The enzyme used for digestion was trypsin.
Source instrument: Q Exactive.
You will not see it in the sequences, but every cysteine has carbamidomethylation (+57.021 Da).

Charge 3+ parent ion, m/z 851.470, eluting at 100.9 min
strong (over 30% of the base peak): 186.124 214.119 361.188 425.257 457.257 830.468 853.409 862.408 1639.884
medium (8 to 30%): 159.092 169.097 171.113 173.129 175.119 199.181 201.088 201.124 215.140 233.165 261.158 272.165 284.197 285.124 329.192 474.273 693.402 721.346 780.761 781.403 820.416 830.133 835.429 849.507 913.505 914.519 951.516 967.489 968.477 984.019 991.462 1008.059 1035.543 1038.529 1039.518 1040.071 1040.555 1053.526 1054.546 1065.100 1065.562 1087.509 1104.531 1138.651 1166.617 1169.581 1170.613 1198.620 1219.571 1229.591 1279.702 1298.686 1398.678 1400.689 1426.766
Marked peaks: y8^2 (457.257), y8-CH4SO^2 (425.257), b15 (1639.884), a2 (186.124), b3 (361.188), b2 (214.119), p-CH4SO^3+i (830.468), y1 (175.119), p-CH4SO^3 (830.133), y8-CH4SO (849.507), y8 (913.505), b4 (474.273), b12 (1298.686), y19-CH4SO^2 (1008.059), y19^2 (1040.071), y3 (329.192), int IIG (284.197)
Match: NVFIIGATNRPDIIDPALM[+15.9949]RPGR (highly likely, 90%)
Mods: oxidation on M19
Molecular formula: C112H186N34O32S
Calculated mass: 2551.3693 Da
Matched intensity: 51%
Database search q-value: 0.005
Neutral mass: 2551.388 Da
Order not shown by the fragments: N1-V2, I5-D12, I13-D15, P16-R20, P21-G22